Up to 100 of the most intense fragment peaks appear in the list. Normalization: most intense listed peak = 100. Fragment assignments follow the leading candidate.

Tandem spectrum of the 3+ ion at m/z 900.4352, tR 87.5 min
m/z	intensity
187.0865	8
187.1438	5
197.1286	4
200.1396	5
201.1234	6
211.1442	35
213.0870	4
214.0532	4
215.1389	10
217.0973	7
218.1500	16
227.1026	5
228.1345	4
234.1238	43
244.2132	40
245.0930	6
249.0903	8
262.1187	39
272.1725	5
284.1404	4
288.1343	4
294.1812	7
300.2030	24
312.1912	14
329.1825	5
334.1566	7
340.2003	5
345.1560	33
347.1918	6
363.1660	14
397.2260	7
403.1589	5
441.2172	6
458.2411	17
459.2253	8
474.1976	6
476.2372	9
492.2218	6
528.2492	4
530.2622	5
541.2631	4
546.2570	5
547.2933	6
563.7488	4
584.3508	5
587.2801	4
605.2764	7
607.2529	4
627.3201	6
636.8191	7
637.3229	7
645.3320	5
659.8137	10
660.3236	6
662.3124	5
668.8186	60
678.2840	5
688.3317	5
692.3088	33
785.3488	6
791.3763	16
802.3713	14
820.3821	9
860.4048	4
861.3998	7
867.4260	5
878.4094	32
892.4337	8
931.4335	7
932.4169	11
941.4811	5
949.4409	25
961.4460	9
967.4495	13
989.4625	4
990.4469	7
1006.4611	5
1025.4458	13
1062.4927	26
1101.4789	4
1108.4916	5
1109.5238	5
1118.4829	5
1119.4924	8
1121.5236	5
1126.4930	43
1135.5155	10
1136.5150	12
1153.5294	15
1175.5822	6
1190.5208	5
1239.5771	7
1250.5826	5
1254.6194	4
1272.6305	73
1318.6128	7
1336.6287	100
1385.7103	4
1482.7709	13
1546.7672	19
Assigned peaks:
y2 +AK	218.1500
y3 +E	347.1918
y4 +E	476.2372
y5 +E	605.2764
y6 +S	692.3088
y7 +V	791.3763
y8 +S	878.4094
y9 +M(ox)	1025.4458
y10 +T	1126.4930
y10²⁺	563.7488
y11 +I	1239.5771
y12 +P	1336.6287
y12²⁺	668.8186
y14 +PI	1546.7672
b2 +NF	262.1187
b3 +T	363.1660
b6 +LAD	662.3124
b8 +GT	820.3821
b9 +F	967.4495
b10 +W	1153.5294
b11 +P	1250.5826
y2-H2O	200.1396
y2-NH3	201.1234
y3-H2O	329.1825
y8-H2O	860.4048
y9-CH4SO	961.4460
y10-CH4SO	1062.4927
y10-H2O	1108.4916
y11-CH4SO	1175.5822
y12-CH4SO	1272.6305
y12-H2O	1318.6128
y12-CH4SO²⁺	636.8191
y12-H2O²⁺	659.8137
y13-CH4SO	1385.7103
y14-CH4SO	1482.7709
b2-NH3	245.0930
b3-H2O	345.1560
b4-H2O	458.2411
b4-NH3	459.2253
b5-NH3	530.2622
b8-H2O	802.3713
b9-H2O	949.4409
b10-H2O	1135.5155
a2	234.1238
TL-CO internal	187.1438
TL-H2O internal	197.1286
PI internal	211.1442
TL internal	215.1389
TM(ox) internal	249.0903
WP internal	284.1404
PIT-H2O internal	294.1812
PIT internal	312.1912
FW internal	334.1566
WPI internal	397.2260
GTFW internal	492.2218
PITM(ox)S internal	546.2570
y12-CH4SO²⁺+i	637.3229
b10-H2O+i	1136.5150
What it could be:
1. NFTLADGTFWPIPITM(ox)SVSEEEAK - 0.99
Modified residues: oxidation on M16; Molecular formula: C122H183N27O40S; Monoisotopic mass: 2698.2836 Da; Matched intensity: 77%; Bonds covered: 18 of 23; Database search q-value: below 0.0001; Taxon: Entamoeba histolytica; Neutral mass: 2698.284 Da; Order not shown by the fragments: N1-F2, L4-D6, G7-T8, A23-K24

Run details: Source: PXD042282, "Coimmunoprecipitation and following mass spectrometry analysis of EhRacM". The analysed material came from Entamoeba histolytica HM-1:IMSS. Experimental condition: strain: HM-1:IMSS; material: trophozoites; genotype: empty vector (pEhEx-HA mock); treatment: DSP crosslinking; medium: BIS medium; extract: anti-HA co-immunoprecipitation eluate. Proteins were cut into peptides with trypsin. MS used: Orbitrap Fusion Lumos.